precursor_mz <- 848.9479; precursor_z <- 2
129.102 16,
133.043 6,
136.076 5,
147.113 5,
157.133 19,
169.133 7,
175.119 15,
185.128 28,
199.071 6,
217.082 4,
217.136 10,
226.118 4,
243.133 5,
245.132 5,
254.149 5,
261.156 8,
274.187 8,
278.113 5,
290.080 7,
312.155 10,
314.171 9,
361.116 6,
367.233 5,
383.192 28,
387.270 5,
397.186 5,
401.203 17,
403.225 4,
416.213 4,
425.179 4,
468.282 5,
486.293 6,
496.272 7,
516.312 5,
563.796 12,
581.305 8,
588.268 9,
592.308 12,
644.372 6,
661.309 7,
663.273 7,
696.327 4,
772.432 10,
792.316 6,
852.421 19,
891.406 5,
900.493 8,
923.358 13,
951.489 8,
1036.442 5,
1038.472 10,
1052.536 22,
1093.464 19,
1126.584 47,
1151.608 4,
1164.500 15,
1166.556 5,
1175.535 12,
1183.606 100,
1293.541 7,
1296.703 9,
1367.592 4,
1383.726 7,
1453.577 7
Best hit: ALESIGPEQQQEIVR
Conf.: 0.99
Modified residues: none
Error: +1.2 ppm
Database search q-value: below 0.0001
Peak identities:
- y10, 1183.606
- y9, 1126.584
- b2, 185.128
- b4-H2O, 383.192
- a2, 157.133
- b4, 401.203
- y1, 175.119
- y9++, 563.796
- y10++, 592.308
- y6, 772.432
- b3, 314.171
- y7, 900.493
- y2, 274.187
- b5-H2O, 496.272
- y12, 1383.726
- int. ES-H2O, 199.071
- y5, 644.372
- int. LE, 243.133
- y4, 516.312
- y3, 387.270
- int. ES, 217.082
Likely also present: GYGFVHFETEEAANK [z=2] - y1 147.113, y2 261.156, b3 278.113, b4 425.179, b6 661.309, y8 891.406, b9 1038.472, y10 1175.535, b12 1367.592

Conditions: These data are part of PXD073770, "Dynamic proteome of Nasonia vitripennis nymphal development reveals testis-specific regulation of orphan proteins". The sample under study is from Nasonia vitripennis. Enzyme: trypsin. Tandem mass spectra were obtained on Q Exactive HF.